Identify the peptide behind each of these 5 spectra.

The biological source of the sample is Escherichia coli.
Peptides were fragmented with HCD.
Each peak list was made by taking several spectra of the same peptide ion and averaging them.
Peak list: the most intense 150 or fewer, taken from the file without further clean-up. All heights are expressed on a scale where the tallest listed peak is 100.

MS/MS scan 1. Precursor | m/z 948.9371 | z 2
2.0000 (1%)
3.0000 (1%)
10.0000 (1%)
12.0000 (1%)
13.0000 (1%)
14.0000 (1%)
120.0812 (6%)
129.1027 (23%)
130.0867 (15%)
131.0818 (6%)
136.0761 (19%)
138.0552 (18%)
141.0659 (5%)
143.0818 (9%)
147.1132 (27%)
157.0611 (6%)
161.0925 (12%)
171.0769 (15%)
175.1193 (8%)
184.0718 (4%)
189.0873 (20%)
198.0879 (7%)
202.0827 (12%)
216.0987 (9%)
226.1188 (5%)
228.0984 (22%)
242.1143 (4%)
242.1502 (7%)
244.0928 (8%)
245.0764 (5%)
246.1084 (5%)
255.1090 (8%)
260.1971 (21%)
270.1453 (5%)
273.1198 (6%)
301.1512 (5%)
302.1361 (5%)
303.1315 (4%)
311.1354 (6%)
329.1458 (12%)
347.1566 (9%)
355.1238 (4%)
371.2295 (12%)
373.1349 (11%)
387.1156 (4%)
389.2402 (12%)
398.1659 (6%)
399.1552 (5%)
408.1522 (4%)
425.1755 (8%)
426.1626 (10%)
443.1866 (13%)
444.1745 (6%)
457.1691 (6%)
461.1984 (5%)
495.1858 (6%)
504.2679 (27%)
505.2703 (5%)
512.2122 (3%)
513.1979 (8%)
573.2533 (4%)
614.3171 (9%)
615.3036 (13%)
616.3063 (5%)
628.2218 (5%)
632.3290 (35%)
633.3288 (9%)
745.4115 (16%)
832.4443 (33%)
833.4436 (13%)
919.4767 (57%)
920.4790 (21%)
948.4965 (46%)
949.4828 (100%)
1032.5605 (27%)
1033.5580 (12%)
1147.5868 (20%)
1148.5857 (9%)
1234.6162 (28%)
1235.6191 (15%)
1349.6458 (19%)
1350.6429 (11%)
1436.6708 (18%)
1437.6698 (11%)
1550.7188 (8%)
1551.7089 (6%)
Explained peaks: 147.1132 y1 +K, 260.1971 y2 +I, 389.2402 y3 +E, 504.2679 y4 +D, 632.3290 y5 +Q, 745.4115 y6 +I, 832.4443 y7 +S, 919.4767 y8 +S, 1032.5605 y9 +L, 1147.5868 y10 +D, 1234.6162 y11 +S, 1349.6458 y12 +D, 1436.6708 y13 +S, 1550.7188 y14 +N, 189.0873 b2 +ST, 246.1084 b3 +G, 347.1566 b4 +T, 461.1984 b5 +N, 129.1027 y1-18, 130.0867 y1-17, 371.2295 y3-18, 614.3171 y5-18, 615.3036 y5-17, 171.0769 b2-18, 228.0984 b3-18, 329.1458 b4-18, 443.1866 b5-18, 444.1745 b5-17, 161.0925 a2, 184.0718 internal NS-18, 198.0879 internal TN-18, 202.0827 internal NS, 216.0987 internal TN, 242.1502 internal IQ, 244.0928 internal QD, 245.0764 internal DE, 255.1090 internal GTN-18, 273.1198 internal GTN, 303.1315 internal TNS, 355.1238 internal QDE-18, 373.1349 internal QDE, 505.2703 y4 isotope, 616.3063 y5-17 isotope, 633.3288 y5 isotope, 833.4436 y7 isotope, 920.4790 y8 isotope, 1033.5580 y9 isotope, 1148.5857 y10 isotope, 1235.6191 y11 isotope, 1350.6429 y12 isotope, 1437.6698 y13 isotope, 1551.7089 y14 isotope
Matches: {"STGTNSDSDLSSIQDEIK": 0.99}
PTMs: none | Formula: C75H125N21O36 | Cleavages seen: 16 of 17 | Order not fixed by the main ion series: S1-T2

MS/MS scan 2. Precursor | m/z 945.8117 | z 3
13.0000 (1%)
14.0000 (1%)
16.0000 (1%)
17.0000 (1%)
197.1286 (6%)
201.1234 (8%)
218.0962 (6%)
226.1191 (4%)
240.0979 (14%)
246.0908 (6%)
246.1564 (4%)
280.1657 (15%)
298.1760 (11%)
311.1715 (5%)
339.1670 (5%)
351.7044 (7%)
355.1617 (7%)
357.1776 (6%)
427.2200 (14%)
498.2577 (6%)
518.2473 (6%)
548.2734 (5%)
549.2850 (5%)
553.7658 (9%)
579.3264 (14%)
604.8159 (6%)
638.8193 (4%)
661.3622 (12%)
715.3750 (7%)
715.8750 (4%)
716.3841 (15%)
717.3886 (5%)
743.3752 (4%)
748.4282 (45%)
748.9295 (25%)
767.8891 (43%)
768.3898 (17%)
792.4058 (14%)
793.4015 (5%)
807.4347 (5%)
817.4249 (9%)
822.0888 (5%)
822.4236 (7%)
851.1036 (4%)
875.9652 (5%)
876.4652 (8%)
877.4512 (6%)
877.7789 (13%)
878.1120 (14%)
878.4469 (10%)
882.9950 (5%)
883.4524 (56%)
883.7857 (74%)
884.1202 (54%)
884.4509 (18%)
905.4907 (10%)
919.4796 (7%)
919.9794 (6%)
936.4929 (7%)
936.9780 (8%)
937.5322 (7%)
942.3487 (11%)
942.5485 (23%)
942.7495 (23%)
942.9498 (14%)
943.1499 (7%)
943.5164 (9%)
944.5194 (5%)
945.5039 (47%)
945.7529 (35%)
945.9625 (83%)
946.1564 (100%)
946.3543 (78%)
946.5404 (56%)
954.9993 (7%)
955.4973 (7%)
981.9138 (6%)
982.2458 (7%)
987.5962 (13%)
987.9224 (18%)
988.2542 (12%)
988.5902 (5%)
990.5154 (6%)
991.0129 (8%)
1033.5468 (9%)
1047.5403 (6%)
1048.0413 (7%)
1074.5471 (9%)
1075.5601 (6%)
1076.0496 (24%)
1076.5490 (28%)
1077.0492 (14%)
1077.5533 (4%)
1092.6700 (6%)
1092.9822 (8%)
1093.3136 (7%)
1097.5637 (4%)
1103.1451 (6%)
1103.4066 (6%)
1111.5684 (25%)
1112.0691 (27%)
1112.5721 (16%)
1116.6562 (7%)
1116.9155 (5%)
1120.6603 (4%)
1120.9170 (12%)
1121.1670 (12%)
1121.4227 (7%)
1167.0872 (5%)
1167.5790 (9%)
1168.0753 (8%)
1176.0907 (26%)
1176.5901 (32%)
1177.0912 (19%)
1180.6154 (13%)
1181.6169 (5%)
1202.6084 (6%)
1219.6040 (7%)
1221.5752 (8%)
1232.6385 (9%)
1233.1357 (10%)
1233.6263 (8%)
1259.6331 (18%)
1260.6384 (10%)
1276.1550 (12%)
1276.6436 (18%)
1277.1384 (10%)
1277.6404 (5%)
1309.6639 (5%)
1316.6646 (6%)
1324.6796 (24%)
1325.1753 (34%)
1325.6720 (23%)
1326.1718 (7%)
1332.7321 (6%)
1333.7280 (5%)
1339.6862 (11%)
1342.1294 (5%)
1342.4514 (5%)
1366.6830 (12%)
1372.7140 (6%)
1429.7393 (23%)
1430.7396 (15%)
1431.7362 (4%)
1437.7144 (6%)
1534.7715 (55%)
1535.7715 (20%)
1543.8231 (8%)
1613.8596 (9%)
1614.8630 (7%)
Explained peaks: 246.1564 y2 +AR, 579.3264 y5 +GYL, 716.3841 y6 +H, 943.5164 y8 +NL, 1074.5471 y9 +M, 1202.6084 y10 +Q, 1259.6331 y11 +G, 1372.7140 y12 +L, 1429.7393 y13 +G, 715.3750 y13^2+, 1613.8596 y15 +AI, 807.4347 y15^2+, 875.9652 y16^2+ +H, 919.4796 y17^2+ +S, 954.9993 y18^2+ +A, 990.5154 y19^2+ +A, 883.7857 y26^3+, 1167.5790 y23-18^2+, 1316.6646 y26-17^2+, 715.8750 y13^2+ isotope, 717.3886 y6 isotope, 876.4652 y16^2+ isotope, 884.1202 y26^3+ isotope, 884.4509 y26^3+ 2nd isotope, 919.9794 y17^2+ isotope, 944.5194 y8 isotope, 955.4973 y18^2+ isotope, 991.0129 y19^2+ isotope, 1075.5601 y9 isotope, 1168.0753 y23-18^2+ isotope, 1260.6384 y11 isotope, 1430.7396 y13 isotope, 1431.7362 y13 2nd isotope, 1614.8630 y15 isotope
Matches: {"SVPSIEAGN(+0.98)AASHAIGLGQMNLHGYLAR": 0.99}
PTMs: deamidation on N9 | Formula: C122H195N37O39S | Cleavages seen: 15 of 27 | Protein match: Ribonucleoside-diphosphate reductase 2 subunit alpha (nrdE, P39452) | Residues: 453-480 | Order not fixed by the main ion series: S1-V2, P3-N9, A14-I15, N21-L22, G24-L26, A27-R28

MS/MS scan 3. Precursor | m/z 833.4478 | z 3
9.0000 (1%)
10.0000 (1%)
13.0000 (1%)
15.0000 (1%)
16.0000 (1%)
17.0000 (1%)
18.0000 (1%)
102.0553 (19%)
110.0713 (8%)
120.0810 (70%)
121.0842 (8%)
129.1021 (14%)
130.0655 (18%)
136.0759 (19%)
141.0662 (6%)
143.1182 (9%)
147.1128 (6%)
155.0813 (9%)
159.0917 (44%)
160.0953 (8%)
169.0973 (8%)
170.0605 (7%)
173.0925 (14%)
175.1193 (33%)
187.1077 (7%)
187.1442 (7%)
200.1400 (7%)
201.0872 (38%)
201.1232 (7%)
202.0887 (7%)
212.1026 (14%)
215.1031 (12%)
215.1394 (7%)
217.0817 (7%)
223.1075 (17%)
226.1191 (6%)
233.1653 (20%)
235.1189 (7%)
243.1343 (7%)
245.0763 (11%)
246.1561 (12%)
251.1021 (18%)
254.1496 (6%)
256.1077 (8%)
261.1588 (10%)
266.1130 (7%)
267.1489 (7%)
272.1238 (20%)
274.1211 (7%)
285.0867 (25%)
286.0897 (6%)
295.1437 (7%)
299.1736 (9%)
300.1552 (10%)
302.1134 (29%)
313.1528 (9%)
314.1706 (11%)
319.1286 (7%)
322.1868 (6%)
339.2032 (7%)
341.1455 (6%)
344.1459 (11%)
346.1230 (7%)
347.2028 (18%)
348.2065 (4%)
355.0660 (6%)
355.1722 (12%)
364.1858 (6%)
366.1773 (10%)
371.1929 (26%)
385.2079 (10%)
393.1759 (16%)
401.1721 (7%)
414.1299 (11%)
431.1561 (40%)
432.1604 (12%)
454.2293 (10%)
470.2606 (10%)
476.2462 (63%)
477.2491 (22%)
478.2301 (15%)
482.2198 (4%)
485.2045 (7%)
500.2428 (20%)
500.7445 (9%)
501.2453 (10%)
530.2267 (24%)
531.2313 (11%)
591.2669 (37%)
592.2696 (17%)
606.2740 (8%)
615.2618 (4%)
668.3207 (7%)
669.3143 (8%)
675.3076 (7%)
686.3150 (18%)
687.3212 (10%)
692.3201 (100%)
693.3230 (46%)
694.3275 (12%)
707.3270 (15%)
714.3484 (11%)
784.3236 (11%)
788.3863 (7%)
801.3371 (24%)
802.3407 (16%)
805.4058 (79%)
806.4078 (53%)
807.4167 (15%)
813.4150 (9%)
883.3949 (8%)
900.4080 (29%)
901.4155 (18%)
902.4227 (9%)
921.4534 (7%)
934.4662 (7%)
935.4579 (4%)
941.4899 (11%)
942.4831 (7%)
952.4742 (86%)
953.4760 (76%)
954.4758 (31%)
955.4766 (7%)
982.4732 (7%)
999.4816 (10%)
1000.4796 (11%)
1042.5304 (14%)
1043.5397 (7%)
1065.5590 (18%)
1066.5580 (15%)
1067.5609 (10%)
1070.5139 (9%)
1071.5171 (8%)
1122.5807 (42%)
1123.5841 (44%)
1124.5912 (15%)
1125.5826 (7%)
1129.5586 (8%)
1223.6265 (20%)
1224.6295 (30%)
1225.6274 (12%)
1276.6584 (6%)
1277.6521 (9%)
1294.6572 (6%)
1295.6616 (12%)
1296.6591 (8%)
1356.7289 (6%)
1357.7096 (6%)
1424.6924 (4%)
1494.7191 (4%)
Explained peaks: 393.1759 y4, 530.2267 y5 +H, 714.3484 y7 +AI, 813.4150 y8 +V, 941.4899 y10 +GA, 1042.5304 y11 +T, 251.1021 b2 +SY, 364.1858 b3 +L, 478.2301 b4 +N, 223.1075 a2, 102.0553 Imm-E, 110.0713 Imm-H, 136.0759 Imm-Y, 531.2313 y5 isotope, 942.4831 y10 isotope, 1043.5397 y11 isotope
Matches: {"SYLNIPAIISAAEITGAVAIHPGYG": 0.90}
PTMs: none | Formula: C115H180N28O34 | Cleavages seen: 9 of 24 | Protein match: Biotin carboxylase (accC, P24182) | Residues: 59-83 | Order not fixed by the main ion series: S1-Y2, I5-I14, G16-A17, A19-I20, P22-G25

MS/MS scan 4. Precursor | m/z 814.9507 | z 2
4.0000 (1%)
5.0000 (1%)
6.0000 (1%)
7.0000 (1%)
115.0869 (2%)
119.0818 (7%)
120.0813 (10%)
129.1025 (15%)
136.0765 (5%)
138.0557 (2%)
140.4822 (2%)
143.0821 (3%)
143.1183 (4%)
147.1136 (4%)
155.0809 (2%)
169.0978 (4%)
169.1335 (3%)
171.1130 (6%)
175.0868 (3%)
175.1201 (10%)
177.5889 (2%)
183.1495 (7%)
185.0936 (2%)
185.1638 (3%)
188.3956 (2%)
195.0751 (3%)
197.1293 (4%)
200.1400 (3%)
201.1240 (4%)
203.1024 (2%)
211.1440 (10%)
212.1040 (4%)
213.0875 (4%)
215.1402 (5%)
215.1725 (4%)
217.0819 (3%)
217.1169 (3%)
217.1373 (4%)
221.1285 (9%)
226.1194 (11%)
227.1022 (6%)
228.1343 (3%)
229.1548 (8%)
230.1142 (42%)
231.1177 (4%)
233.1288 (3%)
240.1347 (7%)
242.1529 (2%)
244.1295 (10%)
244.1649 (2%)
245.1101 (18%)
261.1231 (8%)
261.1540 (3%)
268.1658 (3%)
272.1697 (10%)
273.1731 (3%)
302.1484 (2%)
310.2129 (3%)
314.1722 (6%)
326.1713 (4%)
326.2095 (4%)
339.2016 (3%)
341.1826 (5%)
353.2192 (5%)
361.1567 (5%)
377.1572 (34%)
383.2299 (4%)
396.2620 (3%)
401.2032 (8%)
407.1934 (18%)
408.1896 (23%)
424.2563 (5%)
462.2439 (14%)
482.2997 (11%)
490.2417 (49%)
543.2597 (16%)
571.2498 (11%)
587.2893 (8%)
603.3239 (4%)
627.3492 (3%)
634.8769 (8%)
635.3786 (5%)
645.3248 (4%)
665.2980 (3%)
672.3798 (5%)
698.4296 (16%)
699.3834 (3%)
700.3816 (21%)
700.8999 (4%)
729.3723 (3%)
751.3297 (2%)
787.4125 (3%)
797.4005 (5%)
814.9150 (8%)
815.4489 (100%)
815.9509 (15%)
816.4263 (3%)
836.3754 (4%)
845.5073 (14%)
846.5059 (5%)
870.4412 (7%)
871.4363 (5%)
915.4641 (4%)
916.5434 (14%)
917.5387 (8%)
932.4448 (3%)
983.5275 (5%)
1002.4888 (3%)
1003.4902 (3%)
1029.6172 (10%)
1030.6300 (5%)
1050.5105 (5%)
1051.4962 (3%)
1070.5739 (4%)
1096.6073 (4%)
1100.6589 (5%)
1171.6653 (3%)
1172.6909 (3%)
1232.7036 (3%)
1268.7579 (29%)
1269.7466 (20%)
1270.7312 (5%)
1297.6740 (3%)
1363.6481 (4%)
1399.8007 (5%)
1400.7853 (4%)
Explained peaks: 175.1201 y1 +R, 698.4296 y6, 845.5073 y7 +F, 916.5434 y8 +A, 1029.6172 y9 +L, 1100.6589 y10 +A, 1171.6653 y11 +A, 1268.7579 y12 +P, 634.8769 y12^2+, 1399.8007 y13 +M, 700.3816 y13^2+, 230.1142 b2 +TQ, 361.1567 b3 +M, 212.1040 b2-18, 213.0875 b2-17, 240.1347 internal PAA, 339.2016 internal PLQ, 353.2192 internal PAAL, 424.2563 internal PAALA, 120.0813 Imm-F, 231.1177 b2 isotope, 635.3786 y12^2+ isotope, 846.5059 y7 isotope, 917.5387 y8 isotope, 1030.6300 y9 isotope, 1269.7466 y12 isotope, 1270.7312 y12 2nd isotope, 1400.7853 y13 isotope
Matches: {"TQMPAALAFPLQGKR": 0.99}
PTMs: none | Formula: C73H121N21O19S | Cleavages seen: 9 of 14 | Protein match: Oxygen-dependent choline dehydrogenase (betA, P17444) | Residues: 45-59 | Order not fixed by the main ion series: T1-Q2, P10-K14

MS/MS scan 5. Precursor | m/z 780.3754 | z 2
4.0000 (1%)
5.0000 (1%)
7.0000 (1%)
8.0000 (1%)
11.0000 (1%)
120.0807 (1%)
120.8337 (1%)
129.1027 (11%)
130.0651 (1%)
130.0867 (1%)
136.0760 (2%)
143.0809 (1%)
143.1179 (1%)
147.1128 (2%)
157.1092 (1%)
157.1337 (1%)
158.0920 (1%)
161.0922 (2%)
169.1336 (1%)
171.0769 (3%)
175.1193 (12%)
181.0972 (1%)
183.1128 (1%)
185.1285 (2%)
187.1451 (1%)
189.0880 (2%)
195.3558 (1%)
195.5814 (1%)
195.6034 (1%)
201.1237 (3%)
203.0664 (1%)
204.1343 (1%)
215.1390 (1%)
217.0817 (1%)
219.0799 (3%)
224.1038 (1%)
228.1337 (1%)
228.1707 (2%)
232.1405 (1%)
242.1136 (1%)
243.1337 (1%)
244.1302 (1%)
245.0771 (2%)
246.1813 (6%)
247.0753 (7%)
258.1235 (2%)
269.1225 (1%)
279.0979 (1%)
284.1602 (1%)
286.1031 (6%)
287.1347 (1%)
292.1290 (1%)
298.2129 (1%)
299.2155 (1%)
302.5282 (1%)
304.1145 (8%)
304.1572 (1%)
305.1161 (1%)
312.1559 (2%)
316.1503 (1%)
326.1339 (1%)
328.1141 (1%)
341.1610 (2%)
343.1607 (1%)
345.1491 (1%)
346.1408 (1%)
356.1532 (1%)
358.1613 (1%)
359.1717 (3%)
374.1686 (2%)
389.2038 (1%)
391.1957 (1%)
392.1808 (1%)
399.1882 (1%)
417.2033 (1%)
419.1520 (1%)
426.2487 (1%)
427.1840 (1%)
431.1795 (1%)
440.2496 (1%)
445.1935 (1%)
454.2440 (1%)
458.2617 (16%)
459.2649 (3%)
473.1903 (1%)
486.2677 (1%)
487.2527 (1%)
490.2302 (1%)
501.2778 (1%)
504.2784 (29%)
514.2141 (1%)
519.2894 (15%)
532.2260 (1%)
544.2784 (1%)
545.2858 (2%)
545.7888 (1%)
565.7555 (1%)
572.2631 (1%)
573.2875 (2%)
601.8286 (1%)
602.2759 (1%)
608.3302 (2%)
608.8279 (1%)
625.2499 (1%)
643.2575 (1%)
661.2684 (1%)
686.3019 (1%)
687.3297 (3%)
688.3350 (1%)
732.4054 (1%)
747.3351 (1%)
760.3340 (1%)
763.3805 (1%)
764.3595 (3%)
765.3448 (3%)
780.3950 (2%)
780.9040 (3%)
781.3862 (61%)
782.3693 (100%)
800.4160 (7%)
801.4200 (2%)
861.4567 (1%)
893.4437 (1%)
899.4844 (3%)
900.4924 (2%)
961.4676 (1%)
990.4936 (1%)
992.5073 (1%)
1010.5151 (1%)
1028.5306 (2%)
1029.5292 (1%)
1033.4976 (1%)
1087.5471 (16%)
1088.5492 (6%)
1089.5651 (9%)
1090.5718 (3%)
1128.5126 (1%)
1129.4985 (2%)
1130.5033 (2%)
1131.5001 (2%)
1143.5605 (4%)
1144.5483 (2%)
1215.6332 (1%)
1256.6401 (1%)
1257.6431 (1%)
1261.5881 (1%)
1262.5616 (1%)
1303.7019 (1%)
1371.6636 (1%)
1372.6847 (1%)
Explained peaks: 147.1128 y1 +K, 246.1813 y2 +V, 458.2617 y4 +PD, 573.2875 y5 +D, 687.3297 y6 +N, 800.4160 y7 +L, 899.4844 y8 +V, 1028.5306 y9 +E, 1143.5605 y10 +D, 1256.6401 y11 +L, 1371.6636 y12 +D, 189.0880 b2 +TS, 304.1145 b3 +D, 417.2033 b4 +L, 532.2260 b5 +D, 661.2684 b6 +E, 760.3340 b7 +V, 129.1027 y1-18, 130.0867 y1-17, 228.1707 y2-18, 440.2496 y4-18, 1010.5151 y9-18, 171.0769 b2-18, 286.1031 b3-18, 399.1882 b4-18, 514.2141 b5-18, 643.2575 b6-18, 161.0922 a2, 389.2038 a4, 312.1559 internal PDV, 316.1503 internal SDL, 328.1141 internal DPD, 343.1607 internal LND, 358.1613 internal LDE, 427.1840 internal DPDV, 431.1795 internal SDLD, 473.1903 internal DLDE, 305.1161 b3 isotope, 459.2649 y4 isotope, 688.3350 y6 isotope, 801.4200 y7 isotope, 900.4924 y8 isotope, 1029.5292 y9 isotope, 1144.5483 y10 isotope, 1257.6431 y11 isotope, 1372.6847 y12 isotope
Matches: {"TSDLDEVLNDPDVK": 0.99}
PTMs: none | Formula: C65H106N16O28 | Cleavages seen: 11 of 13 | Protein match: Uncharacterized oxidoreductase YhhX (yhhX, P46853) | Residues: 54-67 | Order not fixed by the main ion series: T1-S2, P11-D12